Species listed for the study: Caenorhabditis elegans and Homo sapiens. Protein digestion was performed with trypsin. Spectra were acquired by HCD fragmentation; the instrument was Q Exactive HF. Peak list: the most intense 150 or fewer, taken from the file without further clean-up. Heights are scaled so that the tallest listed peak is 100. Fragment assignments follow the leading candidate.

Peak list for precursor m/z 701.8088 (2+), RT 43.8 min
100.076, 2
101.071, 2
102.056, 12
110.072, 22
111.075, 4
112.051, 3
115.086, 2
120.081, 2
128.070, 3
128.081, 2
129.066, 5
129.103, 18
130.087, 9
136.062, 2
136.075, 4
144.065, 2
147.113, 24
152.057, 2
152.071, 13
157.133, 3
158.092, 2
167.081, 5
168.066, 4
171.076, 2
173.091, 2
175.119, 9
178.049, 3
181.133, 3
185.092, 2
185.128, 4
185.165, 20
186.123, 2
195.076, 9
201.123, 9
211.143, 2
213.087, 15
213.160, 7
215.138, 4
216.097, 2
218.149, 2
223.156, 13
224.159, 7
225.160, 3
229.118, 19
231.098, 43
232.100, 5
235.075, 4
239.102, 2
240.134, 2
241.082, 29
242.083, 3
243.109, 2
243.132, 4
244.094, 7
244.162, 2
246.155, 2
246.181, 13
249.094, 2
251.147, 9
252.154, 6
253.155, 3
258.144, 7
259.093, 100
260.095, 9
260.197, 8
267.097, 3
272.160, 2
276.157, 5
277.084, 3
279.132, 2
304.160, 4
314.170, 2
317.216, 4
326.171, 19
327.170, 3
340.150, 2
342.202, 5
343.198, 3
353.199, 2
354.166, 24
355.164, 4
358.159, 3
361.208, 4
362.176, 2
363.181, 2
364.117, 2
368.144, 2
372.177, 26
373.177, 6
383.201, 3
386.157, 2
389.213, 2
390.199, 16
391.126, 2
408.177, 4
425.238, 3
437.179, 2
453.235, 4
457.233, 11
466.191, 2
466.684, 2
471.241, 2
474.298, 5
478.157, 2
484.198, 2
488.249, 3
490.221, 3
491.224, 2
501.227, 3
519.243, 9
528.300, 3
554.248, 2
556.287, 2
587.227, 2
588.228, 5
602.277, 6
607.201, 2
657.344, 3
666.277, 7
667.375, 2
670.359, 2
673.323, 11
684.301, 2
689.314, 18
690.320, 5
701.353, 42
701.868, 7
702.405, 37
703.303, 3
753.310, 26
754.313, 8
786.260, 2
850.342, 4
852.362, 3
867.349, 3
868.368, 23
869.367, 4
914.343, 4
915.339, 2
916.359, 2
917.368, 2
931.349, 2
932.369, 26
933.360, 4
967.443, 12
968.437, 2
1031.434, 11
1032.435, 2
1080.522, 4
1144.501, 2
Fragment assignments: 147.113 y1 +K, 276.157 y2 +E, 390.199 y3 +N, 519.243 y4 +E, 932.369 y7 +YSM[+31.9898], 466.684 y7++, 1031.434 y8 +V, 259.093 b2 +EE, 372.177 b3 +I, 471.241 b4 +V, 129.103 y1-H2O, 130.087 y1-NH3, 258.144 y2-H2O, 501.227 y4-H2O, 914.343 y7-H2O, 241.082 b2-H2O, 354.166 b3-H2O, 453.235 b4-H2O, 102.056 a1, 231.098 a2, 185.165 int IV-CO, 213.160 int IV, 215.138 int EI-CO, 216.097 int EN-CO, 243.132 int EI, 244.094 int EN, 342.202 int EIV, 136.075 imm(Y), 232.100 a2 iso1, 242.083 b2-H2O iso1, 260.095 b2 iso1, 373.177 b3 iso1, 915.339 y7-H2O iso1, 1032.435 y8 iso1
Suggested sequence: EEIVYSM[+31.9898]ENEK 0.85
Elemental formula: C58H91N13O25S
Mass error: +4.3 ppm
Intensity explained: 42%
Bonds covered: 7 of 10
Residues whose order the peaks leave open: Y5-M7